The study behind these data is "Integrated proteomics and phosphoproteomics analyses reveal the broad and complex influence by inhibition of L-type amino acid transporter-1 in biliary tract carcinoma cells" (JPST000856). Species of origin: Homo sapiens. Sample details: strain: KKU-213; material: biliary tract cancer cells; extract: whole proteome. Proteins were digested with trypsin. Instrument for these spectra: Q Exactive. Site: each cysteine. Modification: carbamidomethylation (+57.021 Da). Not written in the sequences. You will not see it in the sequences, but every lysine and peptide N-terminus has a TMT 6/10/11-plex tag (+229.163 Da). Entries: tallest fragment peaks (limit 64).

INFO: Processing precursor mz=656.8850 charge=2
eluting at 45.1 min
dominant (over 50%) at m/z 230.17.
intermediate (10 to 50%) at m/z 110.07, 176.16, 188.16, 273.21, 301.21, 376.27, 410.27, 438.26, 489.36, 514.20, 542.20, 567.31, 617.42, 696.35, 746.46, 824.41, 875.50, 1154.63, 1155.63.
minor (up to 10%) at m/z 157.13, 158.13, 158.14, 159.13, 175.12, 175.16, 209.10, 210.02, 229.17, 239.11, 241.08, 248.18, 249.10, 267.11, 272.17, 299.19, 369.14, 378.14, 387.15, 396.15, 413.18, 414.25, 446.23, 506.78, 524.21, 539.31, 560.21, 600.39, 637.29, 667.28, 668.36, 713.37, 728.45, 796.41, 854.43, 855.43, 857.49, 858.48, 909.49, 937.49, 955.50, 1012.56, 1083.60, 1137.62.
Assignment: AHEEQLK - near certain, 99%
Precursor error: +0.2 ppm | Cleavages seen: 6 of 6 | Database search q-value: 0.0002 | Observed mass: 1311.755 Da | Stretches of unproven order: none
Explained peaks: 110.07 -> H immonium; 230.17 -> intact tag; 239.11 -> int HE-CO; 249.10 -> int HE-H2O; 267.11 -> int HE; 273.21 -> a1; 301.21 -> b1; 369.14 -> int EEQ-H2O; 376.27 -> y1; 378.14 -> int HEE-H2O; 387.15 -> int EEQ; 396.15 -> int HEE; 410.27 -> a2; 438.26 -> b2; 489.36 -> y2; 506.78 -> y6++; 524.21 -> int HEEQ; 539.31 -> a3; 567.31 -> b3; 600.39 -> y3-NH3; 617.42 -> y3; 668.36 -> a4; 696.35 -> b4; 728.45 -> y4-H2O; 746.46 -> y4; 796.41 -> a5; 824.41 -> b5; 857.49 -> y5-H2O; 858.48 -> y5-NH3; 875.50 -> y5; 909.49 -> a6; 937.49 -> b6; 1012.56 -> y6